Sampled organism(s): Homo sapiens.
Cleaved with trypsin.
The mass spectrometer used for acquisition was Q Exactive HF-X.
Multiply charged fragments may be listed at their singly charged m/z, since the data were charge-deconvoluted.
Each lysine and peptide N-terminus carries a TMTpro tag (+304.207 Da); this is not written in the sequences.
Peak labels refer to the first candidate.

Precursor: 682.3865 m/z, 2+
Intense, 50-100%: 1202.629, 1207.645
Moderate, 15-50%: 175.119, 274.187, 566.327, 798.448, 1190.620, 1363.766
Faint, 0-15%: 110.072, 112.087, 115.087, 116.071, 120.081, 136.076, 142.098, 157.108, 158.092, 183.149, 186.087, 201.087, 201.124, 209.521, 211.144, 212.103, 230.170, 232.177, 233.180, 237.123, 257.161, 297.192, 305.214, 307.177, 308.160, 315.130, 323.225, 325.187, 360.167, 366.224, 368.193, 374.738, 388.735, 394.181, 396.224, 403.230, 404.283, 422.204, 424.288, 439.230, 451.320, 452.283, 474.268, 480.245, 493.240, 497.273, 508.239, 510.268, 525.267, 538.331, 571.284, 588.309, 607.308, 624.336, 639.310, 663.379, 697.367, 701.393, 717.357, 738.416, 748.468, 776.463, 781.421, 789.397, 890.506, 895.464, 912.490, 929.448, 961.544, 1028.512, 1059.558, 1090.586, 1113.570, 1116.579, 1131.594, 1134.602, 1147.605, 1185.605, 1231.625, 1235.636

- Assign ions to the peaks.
  175.12 → y1 +R
274.19 → y2 +V
403.23 → y3 +E
474.27 → y4 +A
588.31 → y5 +N
701.39 → y6 +L
798.45 → y7 +P
912.49 → y8 +N
452.28 → b1 +F
566.33 → b2 +N
663.38 → b3 +P
776.46 → b4 +L
890.51 → b5 +N
961.54 → b6 +A
1090.59 → b7 +E
157.11 → y1-H2O
158.09 → y1-NH3
257.16 → y2-NH3
571.28 → y5-NH3
781.42 → y7-NH3
895.46 → y8-NH3
424.29 → a1
538.33 → a2
748.47 → a4
1363.77 → parent
315.13 → NAE internal
325.19 → NPL internal
396.22 → PLNA internal
439.23 → NPLN internal
525.27 → PLNAE internal
624.34 → PLNAEV internal
112.09 → imm R-NH3
120.08 → imm F
305.21 → tag ion

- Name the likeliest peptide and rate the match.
  FNPLNAEVR (near certain, 99%)